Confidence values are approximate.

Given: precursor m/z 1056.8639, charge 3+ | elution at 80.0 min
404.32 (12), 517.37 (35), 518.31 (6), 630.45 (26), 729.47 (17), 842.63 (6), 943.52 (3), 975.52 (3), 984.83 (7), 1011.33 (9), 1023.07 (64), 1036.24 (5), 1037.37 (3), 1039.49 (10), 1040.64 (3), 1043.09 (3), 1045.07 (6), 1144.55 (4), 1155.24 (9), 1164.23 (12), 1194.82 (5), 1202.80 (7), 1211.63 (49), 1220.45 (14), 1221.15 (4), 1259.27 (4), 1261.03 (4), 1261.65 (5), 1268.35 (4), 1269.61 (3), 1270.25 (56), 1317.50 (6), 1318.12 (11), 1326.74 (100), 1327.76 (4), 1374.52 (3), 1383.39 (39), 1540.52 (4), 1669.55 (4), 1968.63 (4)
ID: QVQDYETFTSDLLEWIEQTIVILNDR [highly likely]
Calculated mass: 3167.5663 Da | Share of listed intensity explained: 74% | Bond coverage: 8 of 25 | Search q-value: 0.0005 | Neutral mass: 3167.570 Da | Residues the ladder does not order: Q1-Y5, E6-F8, T9-Q18, N24-R26
Ions assigned:
404.32 12 y3
517.37 35 y4
518.31 6 y4 isotope
630.45 26 y5
729.47 17 y6
842.63 6 y7
943.52 3 y8
975.52 3 unknown
984.83 7 unknown
1011.33 9 b8
1023.07 64 unknown
1036.24 5 unknown
1037.37 3 unknown
1039.49 10 unknown
1040.64 3 unknown
1043.09 3 unknown
1045.07 6 unknown
1144.55 4 unknown
1155.24 9 b19-H2O++
1164.23 12 b19++
1194.82 5 y20-H2O++
1202.80 7 unknown
1211.63 49 b20-H2O++
1220.45 14 b20++
1221.15 4 unknown
1259.27 4 y21-H2O++
1261.03 4 unknown
1261.65 5 unknown
1268.35 4 y21++
1269.61 3 unknown
1270.25 56 b21++
1317.50 6 unknown
1318.12 11 b22-H2O++ or b22-NH3++
1326.74 100 b22++
1327.76 4 unknown
1374.52 3 b23-H2O++
1383.39 39 b23++
1540.52 4 unknown
1669.55 4 unknown
1968.63 4 unknown

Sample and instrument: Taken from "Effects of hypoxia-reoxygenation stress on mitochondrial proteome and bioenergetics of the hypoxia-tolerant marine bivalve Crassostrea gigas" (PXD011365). Species of origin: Magallana gigas. Sample details: material: gill mitochondria. Digested with trypsin. Fragmentation = CID. The fragment scans are low resolution (about ±0.5 m/z).